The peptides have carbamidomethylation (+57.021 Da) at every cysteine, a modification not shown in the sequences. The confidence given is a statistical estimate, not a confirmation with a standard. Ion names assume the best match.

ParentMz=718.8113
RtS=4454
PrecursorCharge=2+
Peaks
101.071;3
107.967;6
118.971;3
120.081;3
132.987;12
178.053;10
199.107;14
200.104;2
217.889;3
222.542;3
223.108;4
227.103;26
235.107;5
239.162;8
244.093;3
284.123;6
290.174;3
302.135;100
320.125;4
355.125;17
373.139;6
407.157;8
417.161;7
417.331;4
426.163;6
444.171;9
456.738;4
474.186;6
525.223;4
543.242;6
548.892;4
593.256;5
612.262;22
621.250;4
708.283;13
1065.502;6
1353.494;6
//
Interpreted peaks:
* 302.135 = y3 +PEG
* 417.161 = y4 +D
* 474.186 = y5 +G
* 621.250 = y6 +F
* 708.283 = y7 +S
* 373.139 = b3 +EDQ
* 444.171 = b4 +A
* 543.242 = b5 +V
* 284.123 = y3-H2O
* 355.125 = b3-H2O
* 426.163 = b4-H2O
* 525.223 = b5-H2O
* 612.262 = b6-H2O
* 199.107 = internal PE-CO
* 200.104 = internal QA
* 227.103 = internal PE
* 235.107 = internal SF
* 244.093 = internal DQ
* 320.125 = internal FGD
* 407.157 = internal SFGD
* 101.071 = immonium Q
* 120.081 = immonium F
ID: EDQAVSVSFGDPEG
Probability correct: 99%
Mods: none
Formula: C60H89N15O26
Theoretical neutral mass: 1435.6103 Da
Mass error: -1.6 ppm
Intensity explained: 77%
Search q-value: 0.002
Measured neutral mass: 1435.608 Da
Order not shown by the fragments: E1-Q3, S6-V7, P12-G14

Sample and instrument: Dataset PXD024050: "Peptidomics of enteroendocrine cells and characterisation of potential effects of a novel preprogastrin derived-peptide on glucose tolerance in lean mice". Organism(s): Mus musculus. The peptides went into the measurement without being digested by a protease. The instrument in this experiment was Q Exactive.